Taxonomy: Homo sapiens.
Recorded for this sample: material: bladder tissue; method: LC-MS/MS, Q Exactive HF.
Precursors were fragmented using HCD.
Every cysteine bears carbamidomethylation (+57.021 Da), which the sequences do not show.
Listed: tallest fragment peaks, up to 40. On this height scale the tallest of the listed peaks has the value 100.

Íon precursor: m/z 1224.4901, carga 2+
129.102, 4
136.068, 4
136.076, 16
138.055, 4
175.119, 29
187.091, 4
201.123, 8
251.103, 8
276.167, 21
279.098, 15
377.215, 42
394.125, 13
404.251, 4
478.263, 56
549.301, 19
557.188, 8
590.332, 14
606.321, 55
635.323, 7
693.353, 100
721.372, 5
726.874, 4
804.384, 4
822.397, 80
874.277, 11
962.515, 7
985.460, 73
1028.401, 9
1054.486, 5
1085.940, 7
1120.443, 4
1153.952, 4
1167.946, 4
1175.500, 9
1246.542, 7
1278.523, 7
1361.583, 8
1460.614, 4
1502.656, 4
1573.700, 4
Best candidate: [+42.0106]-ICYDYDLCASCYESGATTTR
Confidence: probable, 90%
Modified residues: acetylation on the N-terminus
Calculated mass: 2446.9716 Da
Mass error: -2.4 ppm
Matched intensity: 78%
Bonds covered: 9 of 19
Order not shown by the fragments: I1-C11
Assigned peaks: immonium Y at 136.076 | y1 at 175.119 | YD-CO internal at 251.103 | y2 at 276.167 | YD internal at 279.098 | y3 at 377.215 | DYD internal at 394.125 | y4 at 478.263 | y5 at 549.301 | YDYD internal at 557.188 | y6 at 606.321 | y7 at 693.353 | y8-H2O at 804.384 | y8 at 822.397 | y9 at 985.460